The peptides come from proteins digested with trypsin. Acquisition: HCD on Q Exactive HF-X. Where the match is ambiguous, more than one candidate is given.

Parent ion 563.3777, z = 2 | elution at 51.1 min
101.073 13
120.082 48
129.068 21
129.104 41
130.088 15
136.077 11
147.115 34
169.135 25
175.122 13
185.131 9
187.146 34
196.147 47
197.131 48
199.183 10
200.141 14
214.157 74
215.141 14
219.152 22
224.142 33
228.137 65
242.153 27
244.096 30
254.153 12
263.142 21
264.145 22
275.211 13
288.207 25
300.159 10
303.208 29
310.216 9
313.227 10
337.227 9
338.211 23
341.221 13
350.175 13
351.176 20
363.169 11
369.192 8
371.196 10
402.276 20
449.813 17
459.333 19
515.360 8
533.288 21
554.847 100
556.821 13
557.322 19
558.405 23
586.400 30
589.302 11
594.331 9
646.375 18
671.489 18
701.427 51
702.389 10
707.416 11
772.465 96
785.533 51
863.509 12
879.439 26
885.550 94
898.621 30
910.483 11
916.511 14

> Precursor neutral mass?
Computed: 1124.741 Da. Method: (m/z − 1.00728) × 2.

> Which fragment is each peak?
y_1 +K	147.115
y_2 +K	275.211
y_4 +AL	459.333
y_5 +V	558.405
y_6 +L	671.489
y_7 +N	785.533
y_8 +L	898.621
y_8²⁺	449.813
b_3 +GGI	228.137
b_4 +L	341.221
y_1-H2O	129.104
y_1-NH3	130.088
a_3	200.141
a_4	313.227

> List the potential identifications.
GGILNLVALKK
Confidence: high